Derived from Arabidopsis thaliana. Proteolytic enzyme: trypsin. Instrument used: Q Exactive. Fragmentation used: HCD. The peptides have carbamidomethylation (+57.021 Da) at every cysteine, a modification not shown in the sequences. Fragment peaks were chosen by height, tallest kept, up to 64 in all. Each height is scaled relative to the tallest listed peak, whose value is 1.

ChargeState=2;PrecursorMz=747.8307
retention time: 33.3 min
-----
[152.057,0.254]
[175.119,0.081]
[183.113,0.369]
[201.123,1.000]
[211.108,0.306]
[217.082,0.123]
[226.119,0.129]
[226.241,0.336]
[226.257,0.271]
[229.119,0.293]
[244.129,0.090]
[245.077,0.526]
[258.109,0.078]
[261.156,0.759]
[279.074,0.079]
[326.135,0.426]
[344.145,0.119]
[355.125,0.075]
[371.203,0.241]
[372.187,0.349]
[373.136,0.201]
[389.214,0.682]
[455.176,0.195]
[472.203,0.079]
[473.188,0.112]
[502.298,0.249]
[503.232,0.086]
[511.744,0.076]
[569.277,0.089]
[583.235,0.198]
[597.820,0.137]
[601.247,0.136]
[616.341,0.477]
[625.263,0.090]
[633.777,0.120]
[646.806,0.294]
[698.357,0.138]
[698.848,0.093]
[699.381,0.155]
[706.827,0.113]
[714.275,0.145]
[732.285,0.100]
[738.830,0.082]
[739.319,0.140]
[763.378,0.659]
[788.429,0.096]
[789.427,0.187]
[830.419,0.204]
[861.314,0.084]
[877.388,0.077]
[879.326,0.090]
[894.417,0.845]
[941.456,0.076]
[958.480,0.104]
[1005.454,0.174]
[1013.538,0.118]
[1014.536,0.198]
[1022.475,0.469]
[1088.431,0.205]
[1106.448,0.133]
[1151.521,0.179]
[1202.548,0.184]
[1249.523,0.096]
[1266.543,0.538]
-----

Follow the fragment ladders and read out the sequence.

The precursor, m/z 747.8307 with charge state 2+, has neutral mass 1493.647 Da.

y-ion ladder, read starting at the C-terminus, from H2O plus a proton (19.018):
y2 261.156: +242.138 = a gap that could be E + L/I, or K + N
y3 389.214: +128.058 = Q
y4 502.298: +113.084 = L/I
y5 616.341: +114.043 = N
y6 763.378: +147.037 = M(+15.99)
y7 894.417: +131.039 = M
y8 1022.475: +128.058 = Q
y9 1151.521: +129.046 = E
y10 1266.543: +115.022 = D
What remains between the final y ion and the whole peptide (MH+)? 228.11 = a gap that could be D + L/I, or E + V, or M + P

From the N-terminus, the b series, with one proton (1.007) as its origin:
b2 229.119: +228.112 = a gap that could be D + L/I, or E + V, or M + P
b3 344.145: +115.026 = D
b4 473.188: +129.043 = E
b5 601.247: +128.059 = Q
b6 732.285: +131.038 = M
b7 879.326: +147.041 = M(+15.99)
b9 1106.448: +227.122 = a gap that could be A + R, or L/I + N, or Q + V
Last b ion to whole peptide (MH+, less water): 370.20 = unidentified residues

Partial sequence: [gap 228.112]DEQMM[Oxidation]NLQ[gap 242.138]. Leu and Ile weigh the same, so both are written L.

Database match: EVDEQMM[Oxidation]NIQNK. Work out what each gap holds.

EV weighs 228.111, for the gap of 228.112.
NK weighs 242.138, for the gap of 242.138.
Its calculated mass is 1493.649 Da, and the precursor gives 1493.647.

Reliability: 99%
Assignments:
m/z 201.123: a2
m/z 211.108: b2-H2O
m/z 217.082: int. DE-CO
m/z 229.119: b2
m/z 244.129: y2-NH3
m/z 245.077: int. DE
m/z 258.109: int. EQ
m/z 261.156: y2
m/z 326.135: b3-H2O
m/z 344.145: b3
m/z 355.125: int. DEQ-H2O
m/z 371.203: y3-H2O
m/z 372.187: y3-NH3
m/z 373.136: int. DEQ
m/z 389.214: y3
m/z 455.176: b4-H2O
m/z 472.203: int. VDEQ
m/z 473.188: b4
m/z 502.298: y4
m/z 503.232: y8-NH3(2+)
m/z 511.744: y8(2+)
m/z 583.235: b5-H2O
m/z 601.247: b5
m/z 616.341: y5
m/z 625.263: y10-NH3(2+)
m/z 633.777: y10(2+)
m/z 699.381: y6-CH4SO
m/z 714.275: b6-H2O
m/z 732.285: b6
m/z 738.830: precursor-H2O(2+)
m/z 739.319: precursor-NH3(2+)
m/z 763.378: y6
m/z 830.419: y7-CH4SO
m/z 861.314: b7-H2O
m/z 877.388: y7-NH3
m/z 879.326: b7
m/z 894.417: y7
m/z 958.480: y8-CH4SO
m/z 1005.454: y8-NH3
m/z 1022.475: y8
m/z 1088.431: b9-H2O
m/z 1106.448: b9
m/z 1151.521: y9
m/z 1202.548: y10-CH4SO
m/z 1249.523: y10-NH3
m/z 1266.543: y10